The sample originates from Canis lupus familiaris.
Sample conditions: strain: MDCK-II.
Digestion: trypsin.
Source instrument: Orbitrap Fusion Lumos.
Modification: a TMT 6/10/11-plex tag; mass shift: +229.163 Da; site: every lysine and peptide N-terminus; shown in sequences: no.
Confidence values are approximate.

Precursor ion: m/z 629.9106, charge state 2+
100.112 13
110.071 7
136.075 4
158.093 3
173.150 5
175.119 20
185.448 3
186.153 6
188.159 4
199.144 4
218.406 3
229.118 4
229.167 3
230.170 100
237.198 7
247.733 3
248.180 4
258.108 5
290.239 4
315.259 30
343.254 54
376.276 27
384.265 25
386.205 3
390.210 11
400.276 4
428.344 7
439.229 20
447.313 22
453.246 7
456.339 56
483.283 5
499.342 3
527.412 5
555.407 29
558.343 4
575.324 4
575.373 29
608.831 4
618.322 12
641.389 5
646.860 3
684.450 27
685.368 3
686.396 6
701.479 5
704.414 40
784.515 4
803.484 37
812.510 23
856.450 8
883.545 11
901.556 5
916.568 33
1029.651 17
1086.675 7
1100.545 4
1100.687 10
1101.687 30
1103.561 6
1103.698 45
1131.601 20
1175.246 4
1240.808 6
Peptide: LLVEQAK, probability 50%; alternatively LIVEQAK, probability 50%
The I/L forms fit the peaks equally well.
Observed mass: 1257.807 Da
Annotated peaks (best match):
internal VE: 229.12
tag ion: 230.17
internal EQ: 258.11
a1: 315.26
b1: 343.25
y1: 376.28
a2: 428.34
y2: 447.31
b2: 456.34
a3: 527.41
b3: 555.41
y3-NH3: 558.34
y3: 575.37
b4: 684.45
y4: 704.41
a5: 784.52
y5: 803.48
b5: 812.51
b6: 883.55
y6: 916.57